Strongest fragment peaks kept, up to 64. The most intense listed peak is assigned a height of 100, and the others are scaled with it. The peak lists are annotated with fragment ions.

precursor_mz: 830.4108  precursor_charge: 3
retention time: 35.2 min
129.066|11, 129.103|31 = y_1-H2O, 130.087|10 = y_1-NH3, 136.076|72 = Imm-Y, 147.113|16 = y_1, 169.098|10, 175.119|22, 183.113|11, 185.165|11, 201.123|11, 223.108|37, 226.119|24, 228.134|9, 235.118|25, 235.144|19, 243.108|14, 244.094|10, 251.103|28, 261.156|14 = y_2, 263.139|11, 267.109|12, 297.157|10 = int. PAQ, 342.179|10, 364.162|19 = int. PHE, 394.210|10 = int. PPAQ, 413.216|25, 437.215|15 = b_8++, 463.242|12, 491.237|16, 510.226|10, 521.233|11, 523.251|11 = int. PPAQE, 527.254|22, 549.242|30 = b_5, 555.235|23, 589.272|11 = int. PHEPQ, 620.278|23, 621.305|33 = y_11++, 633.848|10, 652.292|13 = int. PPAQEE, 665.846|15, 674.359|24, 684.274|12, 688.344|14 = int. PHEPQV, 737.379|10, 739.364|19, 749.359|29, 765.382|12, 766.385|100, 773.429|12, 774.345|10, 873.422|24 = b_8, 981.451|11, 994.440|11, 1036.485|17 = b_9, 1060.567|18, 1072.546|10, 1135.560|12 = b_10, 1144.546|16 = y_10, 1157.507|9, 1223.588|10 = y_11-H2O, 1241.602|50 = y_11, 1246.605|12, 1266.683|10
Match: GQPHEPQVYVLPPAQEELSENK
Assignment confidence: probable, 90%
Close rivals: none
Monoisotopic mass: 2488.2234 Da
Error: -5.2 ppm
Explained intensity: 37%
Bond coverage: 8 of 21
Neutral mass: 2488.211 Da

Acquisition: The specimen is from Felis catus. The sample: material: brain tissue; health: healthy. The digest was prepared with trypsin. Precursors were fragmented using HCD; instrument: Q Exactive HF.